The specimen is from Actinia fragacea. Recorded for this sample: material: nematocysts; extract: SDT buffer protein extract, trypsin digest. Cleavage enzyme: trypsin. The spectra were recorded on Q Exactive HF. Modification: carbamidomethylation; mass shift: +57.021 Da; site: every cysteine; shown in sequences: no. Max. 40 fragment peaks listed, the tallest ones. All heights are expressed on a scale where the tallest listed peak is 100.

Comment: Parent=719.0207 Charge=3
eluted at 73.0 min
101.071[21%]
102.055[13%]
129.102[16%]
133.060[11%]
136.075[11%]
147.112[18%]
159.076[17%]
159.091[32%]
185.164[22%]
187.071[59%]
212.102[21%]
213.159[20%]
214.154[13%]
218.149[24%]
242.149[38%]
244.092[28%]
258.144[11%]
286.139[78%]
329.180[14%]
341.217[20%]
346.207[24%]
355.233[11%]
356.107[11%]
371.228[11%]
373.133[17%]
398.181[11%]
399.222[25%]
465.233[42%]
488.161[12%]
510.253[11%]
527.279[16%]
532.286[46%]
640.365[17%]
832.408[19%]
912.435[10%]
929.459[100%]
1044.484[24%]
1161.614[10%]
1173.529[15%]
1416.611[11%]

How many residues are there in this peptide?
18 residues in total.

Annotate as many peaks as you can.
929.459 [y7], 286.139 [b3], 187.071 [b2], 532.286 [y4], 465.233 [y7++], 242.149 [int(LQ)], 159.091 [W immonium], 244.092 [int(DQ)], 399.222 [b4], 1044.484 [y8], 346.207 [y3], 218.149 [y2], 185.164 [int(VL-CO)], 101.071 [Q immonium], 212.102 [int(PN)], 213.159 [int(VL)], 341.217 [int(VLQ)], 832.408 [y6], 147.112 [y1], 640.365 [b6], 373.133 [int(DQE)], 159.076 [a2], 527.279 [b5], 129.102 [y1-H2O], 1173.529 [y9], 329.180 [y3-NH3], 102.055 [E immonium], 214.154 [int(LQ-CO)], 488.161 [int(DQED)], 355.233 [int(LQI)], 258.144 [a3], 510.253 [b5-NH3], 371.228 [a4], 398.181 [int(PNW)], 1416.611 [y11], 912.435 [y7-NH3]

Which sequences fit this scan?
GEVLQIVDQEDPNWWQAK - 99%

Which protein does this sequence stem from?
MAGUK p55 subfamily member 6-like isoform X1 (LOC116295784, A0A6P8HW41, Actinia tenebrosa), residues 258 to 275.